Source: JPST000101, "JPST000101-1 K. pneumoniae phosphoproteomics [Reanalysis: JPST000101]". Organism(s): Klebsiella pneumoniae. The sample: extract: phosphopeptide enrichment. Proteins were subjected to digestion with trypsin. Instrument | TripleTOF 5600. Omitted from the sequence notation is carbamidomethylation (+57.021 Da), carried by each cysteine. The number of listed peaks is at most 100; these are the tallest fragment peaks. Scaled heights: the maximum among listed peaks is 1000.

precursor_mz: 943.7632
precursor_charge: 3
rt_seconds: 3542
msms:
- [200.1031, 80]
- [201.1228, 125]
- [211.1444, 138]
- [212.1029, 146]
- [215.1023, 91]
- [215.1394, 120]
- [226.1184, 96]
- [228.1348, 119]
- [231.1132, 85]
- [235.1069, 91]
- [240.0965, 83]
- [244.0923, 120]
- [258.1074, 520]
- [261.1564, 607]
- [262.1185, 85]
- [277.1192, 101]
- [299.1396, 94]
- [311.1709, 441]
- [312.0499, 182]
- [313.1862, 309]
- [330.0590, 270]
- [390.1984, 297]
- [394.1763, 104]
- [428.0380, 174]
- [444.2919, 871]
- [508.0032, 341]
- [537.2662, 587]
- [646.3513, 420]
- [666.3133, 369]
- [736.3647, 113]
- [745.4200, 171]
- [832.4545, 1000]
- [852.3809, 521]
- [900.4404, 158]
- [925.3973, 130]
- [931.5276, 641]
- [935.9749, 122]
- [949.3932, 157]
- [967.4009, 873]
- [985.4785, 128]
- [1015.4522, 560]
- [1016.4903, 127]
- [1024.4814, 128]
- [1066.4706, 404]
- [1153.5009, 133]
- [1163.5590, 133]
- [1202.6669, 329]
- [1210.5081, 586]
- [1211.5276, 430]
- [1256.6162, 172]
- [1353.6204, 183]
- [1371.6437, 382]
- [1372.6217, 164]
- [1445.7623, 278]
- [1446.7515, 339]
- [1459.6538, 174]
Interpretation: EGAVDAEDRVTIDFTGSVDGEEFEGGK (confidence 90%)
Chemical formula: C119H181N31O49
Calculated mass: 2828.2624 Da
Precursor error: +1.9 ppm
From protein: Trigger factor (tig, A6T5H9)
Protein positions: 155-181
Organism: Klebsiella pneumoniae
Stretches of unproven order: E1-A3, V4-I12, F14-T15, G20-E21, G25-K27
Marked peaks: y9 (967.4009), y3 (261.1564), y5 (537.2662), y12 (1210.5081), y8 (852.3809), b3 (258.1074), b23-H2O²⁺ (1211.5276), y10 (1066.4706), b13 (1371.6437), y6 (666.3133), y4 (390.1984), b13-H2O (1353.6204), b12 (1256.6162), y9-H2O (949.3932), y11 (1153.5009), b9-H2O (925.3973), b10-H2O (1024.4814), VT internal (201.1228), TI internal (215.1394), EGG internal (244.0923), GAV internal (228.1348), EF internal (277.1192), VD internal (215.1023), b3-H2O (240.0965)